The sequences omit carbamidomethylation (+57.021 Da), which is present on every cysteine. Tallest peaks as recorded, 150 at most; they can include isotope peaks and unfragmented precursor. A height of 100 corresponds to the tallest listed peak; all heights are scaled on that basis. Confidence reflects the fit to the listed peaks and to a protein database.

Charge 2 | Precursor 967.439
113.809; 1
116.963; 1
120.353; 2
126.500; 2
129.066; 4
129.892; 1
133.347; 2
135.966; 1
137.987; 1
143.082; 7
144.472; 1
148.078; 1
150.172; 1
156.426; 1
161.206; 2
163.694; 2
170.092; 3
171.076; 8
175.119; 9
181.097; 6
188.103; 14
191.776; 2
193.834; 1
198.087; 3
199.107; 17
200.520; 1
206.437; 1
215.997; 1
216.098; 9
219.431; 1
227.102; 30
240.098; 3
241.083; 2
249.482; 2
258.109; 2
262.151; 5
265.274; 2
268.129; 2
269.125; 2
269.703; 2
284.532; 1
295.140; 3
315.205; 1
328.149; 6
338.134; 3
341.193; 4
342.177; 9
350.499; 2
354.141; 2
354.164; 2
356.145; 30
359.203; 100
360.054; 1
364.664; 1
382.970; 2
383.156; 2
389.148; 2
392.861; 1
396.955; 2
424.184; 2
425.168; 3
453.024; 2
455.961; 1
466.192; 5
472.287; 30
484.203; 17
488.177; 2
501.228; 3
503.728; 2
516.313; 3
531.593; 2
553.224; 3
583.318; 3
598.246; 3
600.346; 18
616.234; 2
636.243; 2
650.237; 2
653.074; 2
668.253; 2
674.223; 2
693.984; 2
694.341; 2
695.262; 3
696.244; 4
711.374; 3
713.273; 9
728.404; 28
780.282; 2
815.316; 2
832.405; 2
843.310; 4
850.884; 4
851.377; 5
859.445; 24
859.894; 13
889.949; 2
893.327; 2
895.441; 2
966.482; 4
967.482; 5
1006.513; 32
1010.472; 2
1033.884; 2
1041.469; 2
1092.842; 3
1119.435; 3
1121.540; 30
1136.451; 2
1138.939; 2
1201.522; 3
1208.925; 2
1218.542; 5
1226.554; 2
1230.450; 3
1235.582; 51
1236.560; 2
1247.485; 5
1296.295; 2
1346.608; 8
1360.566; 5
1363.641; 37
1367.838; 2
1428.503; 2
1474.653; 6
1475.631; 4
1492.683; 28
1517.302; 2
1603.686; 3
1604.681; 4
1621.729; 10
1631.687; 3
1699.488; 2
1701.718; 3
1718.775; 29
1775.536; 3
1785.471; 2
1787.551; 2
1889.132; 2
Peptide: NTPEEQNDFMQQLPSR (very strong)
Modifications: none | Intensity explained: 74% | Bonds covered: 14 of 15 | Protein: Acrosomal protein KIAA1210 (KIAA1210, Q9ULL0) | Protein positions: 897-912 | Species: Homo sapiens | Observed mass: 1932.863 Da
Fragment ions: 175.119 y1, 262.151 y2, 359.203 y3, 472.287 y4, 600.346 y5, 728.404 y6, 859.445 y7, 1006.513 y8, 1121.540 y9, 1235.582 y10, 1363.641 y11, 1492.683 y12, 1621.729 y13, 1718.775 y14, 859.894 y14++, 216.098 b2, 341.193 y3-H2O, 342.177 y3-NH3, 583.318 y5-NH3, 711.374 y6-NH3, 1346.608 y11-NH3, 850.884 y14-H2O++, 851.377 y14-NH3++, 198.087 b2-H2O, 295.140 b3-H2O, 424.184 b4-H2O, 425.168 b4-NH3, 553.224 b5-H2O, 188.103 a2, 181.097 TP-H2O internal, 199.107 TP internal, 227.102 PE internal, 240.098 EQ-H2O internal, 258.109 EQ internal, 328.149 TPE internal, 338.134 PEE-H2O internal, 356.145 PEE internal, 484.203 PEEQ internal, 598.246 PEEQN internal, 713.273 PEEQND internal

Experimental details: Sample species: Homo sapiens. The sample: clinical group: histologically normal; time: adult; material: testis; extract: basic reversed-phase peptide fractionation; method: basic reversed-phase fractionation, LTQ Orbitrap Elite; fraction: 02. Ions fragmented via HCD.